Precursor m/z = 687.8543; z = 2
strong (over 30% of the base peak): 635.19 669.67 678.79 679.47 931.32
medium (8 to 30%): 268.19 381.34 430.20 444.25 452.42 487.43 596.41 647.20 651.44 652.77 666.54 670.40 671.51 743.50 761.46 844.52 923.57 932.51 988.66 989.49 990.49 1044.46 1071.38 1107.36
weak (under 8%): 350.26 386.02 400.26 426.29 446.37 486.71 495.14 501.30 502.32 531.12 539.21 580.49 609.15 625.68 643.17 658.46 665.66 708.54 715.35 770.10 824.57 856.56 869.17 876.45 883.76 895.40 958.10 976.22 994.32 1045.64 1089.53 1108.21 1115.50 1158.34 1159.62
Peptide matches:
1. TSAALSTM(ox)GSAISR(+6): 99%
PTMs: oxidation on M8 and a heavy SILAC label on R14 | Formula: C48[13C]6H97N17O22S | Precursor mass error: +1.8 ppm | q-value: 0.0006 | From protein: Tumor protein D54 (Tpd52l2, Q9CYZ2) | Position in protein: 140-153 | Taxon: Mus musculus | Measured neutral mass: 1373.694 Da
Fragment assignments: 268.19: y2, 381.34: y3, 452.42: y4, 539.21: y5, 596.41: y6, 743.50: y7, 844.52: y8, 931.32: y9, 1044.46: y10, 1115.50: y11, 444.25: b5, 923.57: b10, 994.32: b11, 1107.36: b12, 426.29: b5-H2O, 761.46: b8-H2O, 1089.53: b12-H2O, 678.79: p-H2O^2+, 932.51: y9 iso1, 1045.64: y10 iso1, 1108.21: b12 iso1

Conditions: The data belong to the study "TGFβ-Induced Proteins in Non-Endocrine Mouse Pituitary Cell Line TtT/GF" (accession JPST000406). Taxon: Mus musculus. Recorded for this sample: strain: TtT/GF; material: cultured cells; silac mix: vehicle (light) and TGFβ (heavy); fraction: fraction 22. The proteins had been digested by trypsin. Which instrument? LTQ Orbitrap. Fragment m/z values are accurate only to about 0.5.